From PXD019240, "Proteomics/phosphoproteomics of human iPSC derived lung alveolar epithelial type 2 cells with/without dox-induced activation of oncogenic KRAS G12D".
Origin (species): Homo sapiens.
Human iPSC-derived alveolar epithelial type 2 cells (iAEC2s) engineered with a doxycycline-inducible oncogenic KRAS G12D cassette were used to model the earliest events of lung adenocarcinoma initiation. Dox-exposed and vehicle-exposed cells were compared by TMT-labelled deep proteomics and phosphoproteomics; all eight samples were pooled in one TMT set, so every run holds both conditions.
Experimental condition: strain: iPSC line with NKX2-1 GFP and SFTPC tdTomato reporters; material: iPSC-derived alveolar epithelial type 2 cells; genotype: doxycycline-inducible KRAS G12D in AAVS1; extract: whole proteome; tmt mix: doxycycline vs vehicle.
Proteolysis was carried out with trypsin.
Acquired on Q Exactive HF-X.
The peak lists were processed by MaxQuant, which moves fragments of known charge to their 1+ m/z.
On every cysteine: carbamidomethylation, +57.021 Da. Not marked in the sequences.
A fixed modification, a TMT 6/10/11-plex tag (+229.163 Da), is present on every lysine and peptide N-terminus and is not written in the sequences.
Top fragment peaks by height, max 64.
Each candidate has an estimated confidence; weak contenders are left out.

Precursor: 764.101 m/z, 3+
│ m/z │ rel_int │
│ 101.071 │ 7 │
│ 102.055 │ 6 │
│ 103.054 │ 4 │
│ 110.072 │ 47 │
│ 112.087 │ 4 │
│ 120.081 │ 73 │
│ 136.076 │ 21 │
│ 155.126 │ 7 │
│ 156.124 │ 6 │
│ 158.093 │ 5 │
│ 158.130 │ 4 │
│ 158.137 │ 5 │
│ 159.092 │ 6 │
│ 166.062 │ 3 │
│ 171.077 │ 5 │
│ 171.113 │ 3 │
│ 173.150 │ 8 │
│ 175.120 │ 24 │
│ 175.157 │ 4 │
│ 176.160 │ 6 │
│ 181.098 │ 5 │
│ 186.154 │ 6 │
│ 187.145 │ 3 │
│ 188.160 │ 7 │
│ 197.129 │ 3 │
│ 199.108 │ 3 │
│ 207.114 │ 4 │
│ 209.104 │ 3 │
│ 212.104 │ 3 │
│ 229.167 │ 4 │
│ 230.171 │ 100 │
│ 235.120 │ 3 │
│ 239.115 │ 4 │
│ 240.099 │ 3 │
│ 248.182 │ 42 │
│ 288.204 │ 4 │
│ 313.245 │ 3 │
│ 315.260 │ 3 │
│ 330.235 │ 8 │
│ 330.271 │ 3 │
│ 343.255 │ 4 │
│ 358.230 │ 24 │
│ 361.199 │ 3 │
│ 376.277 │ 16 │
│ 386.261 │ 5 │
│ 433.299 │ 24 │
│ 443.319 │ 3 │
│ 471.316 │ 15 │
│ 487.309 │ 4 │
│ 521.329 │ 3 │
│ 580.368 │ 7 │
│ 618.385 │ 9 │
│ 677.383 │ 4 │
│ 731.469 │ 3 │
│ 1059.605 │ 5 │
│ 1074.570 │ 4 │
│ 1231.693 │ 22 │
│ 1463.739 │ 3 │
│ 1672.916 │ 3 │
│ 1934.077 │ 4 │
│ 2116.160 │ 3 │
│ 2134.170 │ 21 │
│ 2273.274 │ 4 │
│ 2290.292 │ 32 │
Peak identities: 175.12 y1 +R, 361.20 y2 +W, 1231.69 y7, 1672.92 y12, 358.23 b1 +Q, 471.32 b2 +I, 618.39 b3 +F, 731.47 b4 +L, 1059.61 b8, 158.09 y1-NH3, 330.24 a1, 443.32 a2, 2290.29 precursor, 101.07 imm(Q), 110.07 imm(H), 112.09 imm(R-NH3), 120.08 imm(F), 159.09 imm(W), 230.17 cleaved tag
Top hit: QIFLGGVDKHTQFWR [confident, 99%]
Molecular formula: C102[13C]8H166N26[15N]2O25; Explained intensity: 57%; Bonds covered: 7 of 14; Protein: ADP/ATP translocase 3 (SLC25A6, P12236); Protein positions: 97-111